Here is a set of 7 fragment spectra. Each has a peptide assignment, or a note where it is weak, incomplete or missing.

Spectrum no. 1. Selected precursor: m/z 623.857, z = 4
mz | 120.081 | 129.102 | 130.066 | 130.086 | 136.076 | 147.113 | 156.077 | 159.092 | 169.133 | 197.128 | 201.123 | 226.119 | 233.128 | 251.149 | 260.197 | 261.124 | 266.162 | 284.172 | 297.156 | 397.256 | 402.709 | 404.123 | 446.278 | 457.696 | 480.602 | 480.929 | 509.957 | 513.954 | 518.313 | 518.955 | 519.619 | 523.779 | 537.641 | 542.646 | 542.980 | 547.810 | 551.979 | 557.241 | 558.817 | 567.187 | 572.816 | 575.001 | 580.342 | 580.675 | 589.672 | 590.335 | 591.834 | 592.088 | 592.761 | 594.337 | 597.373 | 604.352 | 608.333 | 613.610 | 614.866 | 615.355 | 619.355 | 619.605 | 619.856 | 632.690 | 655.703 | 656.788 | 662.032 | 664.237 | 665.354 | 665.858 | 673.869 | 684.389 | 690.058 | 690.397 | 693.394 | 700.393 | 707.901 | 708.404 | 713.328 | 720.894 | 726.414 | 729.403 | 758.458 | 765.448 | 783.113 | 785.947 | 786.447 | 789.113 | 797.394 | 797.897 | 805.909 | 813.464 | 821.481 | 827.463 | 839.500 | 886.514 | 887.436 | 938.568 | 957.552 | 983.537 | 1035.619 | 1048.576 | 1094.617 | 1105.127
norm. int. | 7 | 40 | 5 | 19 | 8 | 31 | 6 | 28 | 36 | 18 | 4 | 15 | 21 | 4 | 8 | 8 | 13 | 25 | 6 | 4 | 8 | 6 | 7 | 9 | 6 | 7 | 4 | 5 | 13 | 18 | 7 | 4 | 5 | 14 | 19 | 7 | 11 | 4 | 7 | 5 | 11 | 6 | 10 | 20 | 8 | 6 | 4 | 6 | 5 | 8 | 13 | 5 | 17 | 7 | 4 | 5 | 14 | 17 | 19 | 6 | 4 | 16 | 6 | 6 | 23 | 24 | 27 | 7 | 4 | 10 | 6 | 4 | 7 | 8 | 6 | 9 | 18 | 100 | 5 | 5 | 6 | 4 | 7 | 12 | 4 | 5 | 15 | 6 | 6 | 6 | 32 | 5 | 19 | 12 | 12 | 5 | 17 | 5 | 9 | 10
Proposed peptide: (+43.01)-ADRVYRQLVANKPVLESLLHK (confidence 60%)
Marked peaks:
129.102	y1-18
130.086	y1-17
136.076	Imm-Y
147.113	y1
169.133	PV-28 internal
197.128	PV internal
201.123	SL internal
251.149	LH internal
266.162	y2-18
284.172	y2
397.256	y3
402.709	b6^2+
518.313	y9^2+
518.955	b13^3+
551.979	b14^3+
572.816	b9^2+
580.342	y5-17
589.672	b15^3+
597.373	y5
608.333	b10^2+
619.355	prec-18^4+
619.605	prec-17^4+
619.856	prec-17^4+ iso1
632.690	b16^3+
665.354	b11^2+
665.858	b11^2+ iso1
708.404	y6-18
720.894	b12-17^2+
726.414	y6
729.403	b12^2+
821.481	y7-18
827.463	b14^2+
839.500	y7
938.568	y8
983.537	b17-17^2+
1035.619	y9
1048.576	b18^2+
1105.127	b19^2+

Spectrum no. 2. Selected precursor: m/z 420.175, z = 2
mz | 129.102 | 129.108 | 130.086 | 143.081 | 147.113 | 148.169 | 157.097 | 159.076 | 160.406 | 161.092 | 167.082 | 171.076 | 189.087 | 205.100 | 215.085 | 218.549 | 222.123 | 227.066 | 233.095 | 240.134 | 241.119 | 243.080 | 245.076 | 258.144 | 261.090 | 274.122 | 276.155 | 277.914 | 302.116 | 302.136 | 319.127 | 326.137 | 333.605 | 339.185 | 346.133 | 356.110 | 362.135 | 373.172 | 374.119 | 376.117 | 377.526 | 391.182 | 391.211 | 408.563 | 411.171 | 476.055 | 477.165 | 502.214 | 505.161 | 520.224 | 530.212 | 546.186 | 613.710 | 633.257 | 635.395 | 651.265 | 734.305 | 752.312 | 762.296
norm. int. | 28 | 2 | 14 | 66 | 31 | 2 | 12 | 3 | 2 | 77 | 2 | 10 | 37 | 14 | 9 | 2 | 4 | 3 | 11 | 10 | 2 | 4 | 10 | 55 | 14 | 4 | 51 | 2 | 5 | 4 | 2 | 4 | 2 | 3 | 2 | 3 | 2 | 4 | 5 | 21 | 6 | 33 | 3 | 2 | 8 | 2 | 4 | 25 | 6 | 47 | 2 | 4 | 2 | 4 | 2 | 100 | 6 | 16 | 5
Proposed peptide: STMEDEK (confidence 99%)
Residues whose order the peaks leave open: none
Marked peaks:
129.102	y1-18
130.086	y1-17
147.113	y1
161.092	a2
171.076	b2-18
189.087	b2
205.100	TM-28 internal
215.085	TM-18 internal
227.066	ED-18 internal
233.095	TM internal
243.080	ME-18 internal
245.076	ED internal
258.144	y2-18
261.090	ME internal
276.155	y2
302.116	b3-18
326.137	y5^2+
356.110	EDE-18 internal
362.135	TME internal
373.172	y3-18
374.119	EDE internal
376.117	MED internal
391.182	y3
411.171	prec-18^2+
477.165	TMED internal
502.214	y4-18
505.161	MEDE internal
520.224	y4
546.186	b5-18
633.257	y5-18
651.265	y5
734.305	y6-18
752.312	y6

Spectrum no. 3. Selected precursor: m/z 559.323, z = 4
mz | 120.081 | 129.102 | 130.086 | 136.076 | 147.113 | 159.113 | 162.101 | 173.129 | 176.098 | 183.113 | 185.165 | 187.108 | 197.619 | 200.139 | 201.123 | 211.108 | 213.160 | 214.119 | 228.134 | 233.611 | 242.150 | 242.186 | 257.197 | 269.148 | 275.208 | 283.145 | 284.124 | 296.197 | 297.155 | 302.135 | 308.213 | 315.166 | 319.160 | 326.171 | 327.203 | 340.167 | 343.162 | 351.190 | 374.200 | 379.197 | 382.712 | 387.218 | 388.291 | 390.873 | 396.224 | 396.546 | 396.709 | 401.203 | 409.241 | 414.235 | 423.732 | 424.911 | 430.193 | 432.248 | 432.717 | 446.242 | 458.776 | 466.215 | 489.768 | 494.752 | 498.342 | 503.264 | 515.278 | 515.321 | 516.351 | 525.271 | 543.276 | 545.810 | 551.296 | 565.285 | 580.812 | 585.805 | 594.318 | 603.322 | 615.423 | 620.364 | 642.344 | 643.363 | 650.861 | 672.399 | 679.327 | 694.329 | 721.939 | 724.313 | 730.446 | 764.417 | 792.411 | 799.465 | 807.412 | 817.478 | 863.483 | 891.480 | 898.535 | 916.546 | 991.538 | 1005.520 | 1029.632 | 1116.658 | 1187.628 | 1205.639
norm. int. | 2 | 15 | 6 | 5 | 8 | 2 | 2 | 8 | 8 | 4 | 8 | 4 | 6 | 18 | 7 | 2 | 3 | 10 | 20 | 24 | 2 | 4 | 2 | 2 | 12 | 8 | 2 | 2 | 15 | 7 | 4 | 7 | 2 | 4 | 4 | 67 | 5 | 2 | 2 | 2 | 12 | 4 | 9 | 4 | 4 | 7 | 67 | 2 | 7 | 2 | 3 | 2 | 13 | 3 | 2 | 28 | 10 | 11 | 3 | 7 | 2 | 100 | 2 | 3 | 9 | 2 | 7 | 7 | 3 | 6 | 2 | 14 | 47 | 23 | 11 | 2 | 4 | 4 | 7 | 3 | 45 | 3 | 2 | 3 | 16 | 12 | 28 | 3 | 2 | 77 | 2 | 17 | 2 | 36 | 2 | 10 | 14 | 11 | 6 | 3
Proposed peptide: (+57.02)-RHDVNIVNLSLVSDVQIKK (confidence 55%) / RH(+57.02)DVNIVNLSLVSDVQIKK (confidence 20%)
The peaks do not settle the modification site.
Marked peaks, taking the likeliest candidate:
129.102	y1-18
130.086	y1-17
147.113	y1
159.113	VS-28 internal
173.129	LS-28 internal
176.098	b2^2+
183.113	LS-18 internal
185.165	IV-28 internal
187.108	VS internal
200.139	NI-28 internal
201.123	LS internal
213.160	IV internal
214.119	VN internal
228.134	NI internal
233.611	b3^2+
242.150	QI internal
242.186	IK internal
257.197	y2-18
275.208	y2
283.145	b4^2+
284.124	VSD-18 internal
297.155	NLS-18 internal
302.135	VSD internal
308.213	y5^2+
315.166	NLS internal
327.203	VNI internal
340.167	b5^2+
343.162	DVQ internal
351.190	b2
388.291	y3
396.709	b6^2+
401.203	VSDV internal
409.241	y7^2+
414.235	VNLS internal
430.193	SDVQ internal
446.242	b7^2+
458.776	y8^2+
466.215	b3
494.752	b8-17^2+
498.342	y4-18
503.264	b8^2+
515.321	y9^2+
516.351	y4
551.296	b9-17^2+
565.285	b4
594.318	b10-18^2+
603.322	b10^2+
615.423	y5
650.861	b11-18^2+
672.399	y12^2+
679.327	b5
721.939	y13^2+
730.446	y6
764.417	a6
792.411	b6
799.465	y7-18
817.478	y7
863.483	a7
891.480	b7
898.535	y8-18
916.546	y8
1005.520	b8
1029.632	y9
1116.658	y10
1187.628	b10-18
1205.639	b10

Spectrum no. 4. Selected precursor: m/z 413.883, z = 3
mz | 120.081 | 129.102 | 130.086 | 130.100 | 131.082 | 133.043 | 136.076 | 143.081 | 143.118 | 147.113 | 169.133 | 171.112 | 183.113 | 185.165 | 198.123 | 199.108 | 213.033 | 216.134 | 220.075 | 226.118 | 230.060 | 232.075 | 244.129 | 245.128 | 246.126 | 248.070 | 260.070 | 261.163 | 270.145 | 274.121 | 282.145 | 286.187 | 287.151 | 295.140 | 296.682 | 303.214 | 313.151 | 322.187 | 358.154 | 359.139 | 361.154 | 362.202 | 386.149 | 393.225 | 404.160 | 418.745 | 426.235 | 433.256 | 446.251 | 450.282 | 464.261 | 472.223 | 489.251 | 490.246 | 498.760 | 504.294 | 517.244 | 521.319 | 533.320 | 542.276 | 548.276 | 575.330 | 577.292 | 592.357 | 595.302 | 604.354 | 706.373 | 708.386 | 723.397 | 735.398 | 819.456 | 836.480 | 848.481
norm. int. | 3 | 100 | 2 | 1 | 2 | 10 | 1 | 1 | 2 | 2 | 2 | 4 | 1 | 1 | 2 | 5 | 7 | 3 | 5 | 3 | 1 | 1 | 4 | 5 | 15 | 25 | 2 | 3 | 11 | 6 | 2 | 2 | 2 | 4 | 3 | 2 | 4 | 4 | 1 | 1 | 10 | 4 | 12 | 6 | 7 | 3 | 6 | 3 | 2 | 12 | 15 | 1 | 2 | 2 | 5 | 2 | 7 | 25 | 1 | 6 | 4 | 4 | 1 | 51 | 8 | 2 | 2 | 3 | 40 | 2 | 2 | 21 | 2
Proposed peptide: (+57.02)-VSC(+57.02)LMAAFRK (confidence 90%)
Residues whose order the peaks leave open: none
Marked peaks:
120.081	Imm-F
129.102	a1
130.086	y1-17
133.043	Imm-C(cam)
143.081	AA internal
147.113	y1
216.134	a2
220.075	SC(+57.02)-28 internal
226.118	b2-18
230.060	SC(+57.02)-18 internal
244.129	b2
246.126	C(+57.02)L-28 internal
248.070	SC(+57.02) internal
261.163	y4^2+
274.121	C(+57.02)L internal
286.187	y2-17
296.682	y5^2+
303.214	y2
361.154	SC(+57.02)L internal
362.202	y6^2+
386.149	b3-18
404.160	b3
418.745	y7^2+
433.256	y3-17
446.251	AAFR internal
450.282	y3
489.251	a4
490.246	y8-17^2+
498.760	y8^2+
504.294	y4-17
517.244	b4
521.319	y4
542.276	y9^2+
575.330	y5-17
592.357	y5
706.373	y6-17
723.397	y6
819.456	y7-17
836.480	y7

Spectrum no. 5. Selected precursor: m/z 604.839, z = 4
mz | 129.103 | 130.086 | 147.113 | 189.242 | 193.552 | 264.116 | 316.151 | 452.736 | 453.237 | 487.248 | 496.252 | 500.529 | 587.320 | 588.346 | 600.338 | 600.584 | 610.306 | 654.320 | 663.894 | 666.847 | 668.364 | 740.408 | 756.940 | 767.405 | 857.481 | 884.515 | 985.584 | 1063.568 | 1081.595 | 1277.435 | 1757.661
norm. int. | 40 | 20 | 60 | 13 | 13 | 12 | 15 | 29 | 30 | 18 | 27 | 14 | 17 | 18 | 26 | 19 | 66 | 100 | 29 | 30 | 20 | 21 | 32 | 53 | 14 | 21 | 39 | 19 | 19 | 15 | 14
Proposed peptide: (+43.01)-LRPEDIHSVEIVGGSTRIPAVK (confidence 35%)
Marked peaks:
129.103	a1
130.086	y1-17
147.113	y1
316.151	SVE internal
452.736	b7^2+
453.237	b7^2+ iso1
487.248	b8-18^2+
496.252	b8^2+
588.346	y17^3+
600.338	prec-18^4+
600.584	prec-17^4+
610.306	b10^2+
654.320	b5
663.894	y13^2+
666.847	b11^2+
668.364	b18^3+
756.940	y15^2+
767.405	b6
985.584	y10

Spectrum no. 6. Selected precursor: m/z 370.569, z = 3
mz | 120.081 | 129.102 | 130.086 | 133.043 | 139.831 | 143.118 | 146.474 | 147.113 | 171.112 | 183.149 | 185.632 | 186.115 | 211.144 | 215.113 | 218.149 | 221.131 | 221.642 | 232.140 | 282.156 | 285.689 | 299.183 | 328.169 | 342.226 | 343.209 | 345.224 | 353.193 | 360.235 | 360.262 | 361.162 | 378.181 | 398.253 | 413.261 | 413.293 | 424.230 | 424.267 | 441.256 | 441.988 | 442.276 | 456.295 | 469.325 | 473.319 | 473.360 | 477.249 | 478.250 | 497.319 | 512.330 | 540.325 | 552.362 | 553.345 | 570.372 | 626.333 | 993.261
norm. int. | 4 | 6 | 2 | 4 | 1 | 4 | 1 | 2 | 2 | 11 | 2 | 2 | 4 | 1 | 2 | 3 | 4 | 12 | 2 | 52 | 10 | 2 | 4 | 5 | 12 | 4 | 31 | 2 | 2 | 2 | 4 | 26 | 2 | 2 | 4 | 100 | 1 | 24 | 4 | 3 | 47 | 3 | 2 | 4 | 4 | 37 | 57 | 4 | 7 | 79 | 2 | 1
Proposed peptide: (+43.01)-VRAAVPLGRK (confidence 90%)
Residues whose order the peaks leave open: V1-R2, G8-R9
Marked peaks:
129.102	y1-18
130.086	y1-17
143.118	AV-28 internal
147.113	y1
171.112	AV internal
183.149	PL-28 internal
211.144	PL internal
221.131	b4^2+
282.156	b2-17
285.689	y5^2+
299.183	b2
342.226	a3
343.209	y3-17
353.193	b3-17
360.235	y3
398.253	RAAV internal
413.261	a4
424.230	b4-17
424.267	PLGR internal
441.256	b4
456.295	y4-17
473.319	y4
512.330	a5
540.325	b5
553.345	y5-17
570.372	y5

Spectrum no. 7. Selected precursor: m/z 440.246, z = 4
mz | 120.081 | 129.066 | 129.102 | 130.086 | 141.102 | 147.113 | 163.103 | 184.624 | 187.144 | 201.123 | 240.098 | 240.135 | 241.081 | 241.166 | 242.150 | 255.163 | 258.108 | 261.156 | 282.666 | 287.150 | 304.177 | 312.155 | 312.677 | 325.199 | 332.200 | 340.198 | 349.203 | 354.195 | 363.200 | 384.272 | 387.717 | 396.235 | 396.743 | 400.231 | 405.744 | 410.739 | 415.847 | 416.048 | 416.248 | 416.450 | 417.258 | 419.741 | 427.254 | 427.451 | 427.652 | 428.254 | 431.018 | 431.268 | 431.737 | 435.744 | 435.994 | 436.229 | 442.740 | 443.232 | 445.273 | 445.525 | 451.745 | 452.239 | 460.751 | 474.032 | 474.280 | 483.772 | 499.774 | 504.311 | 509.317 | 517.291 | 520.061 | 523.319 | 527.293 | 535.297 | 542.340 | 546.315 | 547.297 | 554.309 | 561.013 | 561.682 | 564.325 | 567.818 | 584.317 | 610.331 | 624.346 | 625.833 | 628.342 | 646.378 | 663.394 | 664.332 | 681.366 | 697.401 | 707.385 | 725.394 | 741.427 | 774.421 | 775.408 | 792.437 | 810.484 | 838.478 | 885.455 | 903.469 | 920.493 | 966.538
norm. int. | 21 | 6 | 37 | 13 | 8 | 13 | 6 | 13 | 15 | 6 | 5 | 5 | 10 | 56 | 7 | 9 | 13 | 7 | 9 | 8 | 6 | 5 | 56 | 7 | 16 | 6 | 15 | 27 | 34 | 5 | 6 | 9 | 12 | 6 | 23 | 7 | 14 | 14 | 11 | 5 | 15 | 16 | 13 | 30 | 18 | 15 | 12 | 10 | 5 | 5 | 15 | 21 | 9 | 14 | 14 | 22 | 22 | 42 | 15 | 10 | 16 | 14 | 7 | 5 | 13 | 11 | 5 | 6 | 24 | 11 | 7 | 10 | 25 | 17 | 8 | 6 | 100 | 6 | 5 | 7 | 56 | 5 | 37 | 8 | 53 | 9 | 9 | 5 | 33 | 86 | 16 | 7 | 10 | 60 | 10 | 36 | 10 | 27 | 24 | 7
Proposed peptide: PARALDTLQEVFRNK (confidence 90%)
Residues whose order the peaks leave open: A2-R3
Marked peaks:
120.081	Imm-F
129.102	y1-18
130.086	y1-17
141.102	a2
147.113	y1
163.103	b3^2+
240.098	QE-18 internal
242.150	LQ internal
255.163	b5^2+
258.108	QE internal
261.156	y2
282.666	y4^2+
304.177	FR internal
312.677	b6^2+
325.199	b3
332.200	y5^2+
354.195	b7-18^2+
363.200	b7^2+
387.717	y6-18^2+
396.235	b4
400.231	y3-17
410.739	b8-18^2+
417.258	y3
419.741	b8^2+
435.744	prec-18^4+
435.994	prec-17^4+
451.745	y7-18^2+
452.239	y7-17^2+
460.751	y7^2+
483.772	b9^2+
509.317	b5
517.291	y8^2+
546.315	y4-18
547.297	y4-17
554.309	y14^3+
564.325	y4
567.818	y9^2+
624.346	b6
663.394	y5
697.401	a7
707.385	b7-18
725.394	b7
774.421	y6-18
775.408	y6-17
792.437	y6
810.484	a8
838.478	b8
903.469	y7-17
920.493	y7
966.538	b9

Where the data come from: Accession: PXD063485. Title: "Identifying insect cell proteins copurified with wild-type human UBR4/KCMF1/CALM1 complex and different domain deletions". In terms of species, the sample is from Trichoplusia ni. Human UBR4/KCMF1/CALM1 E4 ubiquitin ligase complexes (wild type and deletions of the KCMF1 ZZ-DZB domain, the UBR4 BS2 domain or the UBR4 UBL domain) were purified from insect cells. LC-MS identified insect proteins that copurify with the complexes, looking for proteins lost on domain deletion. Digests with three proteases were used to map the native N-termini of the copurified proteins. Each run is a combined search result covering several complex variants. Conditions of this sample: strain: High Five cells; material: purified recombinant human UBR4/KCMF1/CALM1 complex with copurified insect proteins; extract: HisTrap affinity and size-exclusion purification. The peptides come from proteins digested with trypsin. Setup: Orbitrap Exploris 480, HCD.